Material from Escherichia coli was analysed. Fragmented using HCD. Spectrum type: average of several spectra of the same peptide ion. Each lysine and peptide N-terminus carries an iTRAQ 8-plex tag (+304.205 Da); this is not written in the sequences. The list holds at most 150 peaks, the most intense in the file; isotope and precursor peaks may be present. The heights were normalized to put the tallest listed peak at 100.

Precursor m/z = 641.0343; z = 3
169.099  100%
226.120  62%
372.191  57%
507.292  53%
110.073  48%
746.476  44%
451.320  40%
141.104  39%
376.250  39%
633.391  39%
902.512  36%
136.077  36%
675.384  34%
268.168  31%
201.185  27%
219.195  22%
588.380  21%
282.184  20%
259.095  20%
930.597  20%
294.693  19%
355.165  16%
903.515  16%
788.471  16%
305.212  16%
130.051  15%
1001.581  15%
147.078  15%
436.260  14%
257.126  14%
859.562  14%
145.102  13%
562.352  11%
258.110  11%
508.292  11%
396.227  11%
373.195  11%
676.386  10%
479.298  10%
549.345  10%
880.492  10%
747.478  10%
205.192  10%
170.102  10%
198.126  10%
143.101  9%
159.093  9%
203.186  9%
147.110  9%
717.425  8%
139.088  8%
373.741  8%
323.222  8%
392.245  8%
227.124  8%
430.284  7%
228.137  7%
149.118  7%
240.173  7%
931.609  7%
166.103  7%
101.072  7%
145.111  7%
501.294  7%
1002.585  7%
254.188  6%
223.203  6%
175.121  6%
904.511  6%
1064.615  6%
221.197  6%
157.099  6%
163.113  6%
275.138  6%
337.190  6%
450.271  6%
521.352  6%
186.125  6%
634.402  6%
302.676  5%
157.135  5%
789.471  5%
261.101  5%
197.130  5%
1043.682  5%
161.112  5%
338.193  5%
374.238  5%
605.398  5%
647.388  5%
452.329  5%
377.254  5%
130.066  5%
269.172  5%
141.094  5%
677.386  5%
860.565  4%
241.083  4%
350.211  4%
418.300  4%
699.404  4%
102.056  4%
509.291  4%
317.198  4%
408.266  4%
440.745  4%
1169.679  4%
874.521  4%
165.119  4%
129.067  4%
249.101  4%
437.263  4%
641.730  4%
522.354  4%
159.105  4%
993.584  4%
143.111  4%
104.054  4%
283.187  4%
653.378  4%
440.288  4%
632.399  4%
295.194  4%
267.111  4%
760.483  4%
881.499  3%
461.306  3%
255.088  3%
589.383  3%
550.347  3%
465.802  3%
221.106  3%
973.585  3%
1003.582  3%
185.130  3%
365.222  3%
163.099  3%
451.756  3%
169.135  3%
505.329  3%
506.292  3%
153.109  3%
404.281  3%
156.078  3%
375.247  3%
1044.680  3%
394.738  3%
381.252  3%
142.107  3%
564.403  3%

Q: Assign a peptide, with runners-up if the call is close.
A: AMPALNVPAVPAIPQQ [firm, 99%]

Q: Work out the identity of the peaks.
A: y1 (147.08), y2 (275.14), y3 (372.19), y6 (653.38), b1 (376.25), b2 (507.29), b4 (675.38), b5 (788.47), b6 (902.51), b7 (1001.58), b9 (1169.68), y1-18 (129.07), y1-17 (130.05), y2-18 (257.13), y2-17 (258.11), y3-17 (355.17), a2 (479.30), a4 (647.39), a5 (760.48), a6 (874.52), a7 (973.59), VPA internal (268.17), PAL internal (282.18), PAVP internal (365.22), VPAI internal (381.25), PALN internal (396.23), PAVPA internal (436.26), PAVPAI internal (549.35), Imm-Q (101.07), Imm-M (104.05), whole tag (305.21), VPA internal M+1 (269.17), PAL internal M+1 (283.19), y3 M+1 (373.20), b1 M+1 (377.25), PAVPA internal M+1 (437.26), b2 M+1 (508.29), b2 M+2 (509.29), PAVPAI internal M+1 (550.35), b4 M+1 (676.39), b4 M+2 (677.39), b5 M+1 (789.47), b6 M+1 (903.52), b6 M+2 (904.51), b7 M+1 (1002.59), b7 M+2 (1003.58)